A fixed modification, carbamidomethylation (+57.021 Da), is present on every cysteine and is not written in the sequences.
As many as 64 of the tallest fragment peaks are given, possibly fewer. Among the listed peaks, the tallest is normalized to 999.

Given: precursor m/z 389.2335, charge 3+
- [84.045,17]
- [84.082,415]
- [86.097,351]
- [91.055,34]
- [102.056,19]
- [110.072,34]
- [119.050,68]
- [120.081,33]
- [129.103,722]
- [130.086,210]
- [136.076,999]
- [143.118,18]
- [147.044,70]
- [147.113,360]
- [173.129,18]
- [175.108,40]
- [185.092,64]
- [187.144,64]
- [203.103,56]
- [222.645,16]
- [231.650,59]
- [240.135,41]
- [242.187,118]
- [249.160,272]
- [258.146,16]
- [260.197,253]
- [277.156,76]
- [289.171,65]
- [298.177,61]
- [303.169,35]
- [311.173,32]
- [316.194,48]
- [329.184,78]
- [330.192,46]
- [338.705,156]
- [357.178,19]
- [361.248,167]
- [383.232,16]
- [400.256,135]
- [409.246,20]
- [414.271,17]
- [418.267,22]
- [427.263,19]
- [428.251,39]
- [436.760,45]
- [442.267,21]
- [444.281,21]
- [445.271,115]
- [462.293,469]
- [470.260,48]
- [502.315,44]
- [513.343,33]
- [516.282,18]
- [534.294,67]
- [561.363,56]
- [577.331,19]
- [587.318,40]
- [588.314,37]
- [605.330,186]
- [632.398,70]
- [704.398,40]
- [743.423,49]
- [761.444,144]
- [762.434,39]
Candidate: YLKEAVTTLK
Posterior probability: 99%
Protein's organism: Homo sapiens
Measured neutral mass: 1164.679 Da
Matched peaks:
- [84.045,17] "immonium E-18"
- [84.082,415] "immonium K-17"
- [86.097,351] "immonium L/I"
- [91.055,34] "unassigned"
- [102.056,19] "immonium E"
- [110.072,34] "unassigned"
- [119.050,68] "unassigned"
- [120.081,33] "unassigned"
- [129.103,722] "y1-18"
- [130.086,210] "y1-17"
- [136.076,999] "immonium Y"
- [143.118,18] "unassigned"
- [147.044,70] "unassigned"
- [147.113,360] "y1"
- [173.129,18] "unassigned"
- [175.108,40] "int(TT-28)"
- [185.092,64] "int(TT-18)"
- [187.144,64] "unassigned"
- [203.103,56] "int(TT)"
- [222.645,16] "y4-18(2+)"
- [231.650,59] "y4(2+)"
- [240.135,41] "int(KE-18)"
- [242.187,118] "y2-18"
- [249.160,272] "a2"
- [258.146,16] "int(KE)"
- [260.197,253] "y2"
- [277.156,76] "b2"
- [289.171,65] "unassigned"
- [298.177,61] "unassigned"
- [303.169,35] "b5(2+)"
- [311.173,32] "int(KEA-18)"
- [316.194,48] "unassigned"
- [329.184,78] "int(KEA)"
- [330.192,46] "unassigned"
- [338.705,156] "unassigned"
- [357.178,19] "unassigned"
- [361.248,167] "y3"
- [383.232,16] "prec-18(3+)"
- [400.256,135] "unassigned"
- [409.246,20] "unassigned"
- [414.271,17] "unassigned"
- [418.267,22] "unassigned"
- [427.263,19] "unassigned"
- [428.251,39] "int(KEAV)"
- [436.760,45] "y8-17(2+)"
- [442.267,21] "int(LKEA)"
- [444.281,21] "y4-18"
- [445.271,115] "y8(2+)"
- [462.293,469] "y4"
- [470.260,48] "unassigned"
- [502.315,44] "unassigned"
- [513.343,33] "unassigned"
- [516.282,18] "b4-18"
- [534.294,67] "b4"
- [561.363,56] "y5"
- [577.331,19] "a5"
- [587.318,40] "b5-18"
- [588.314,37] "unassigned"
- [605.330,186] "b5"
- [632.398,70] "y6"
- [704.398,40] "b6"
- [743.423,49] "unassigned"
- [761.444,144] "y7"
- [762.434,39] "unassigned"

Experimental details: The sample under study is from Homo sapiens. Fragmentation by HCD.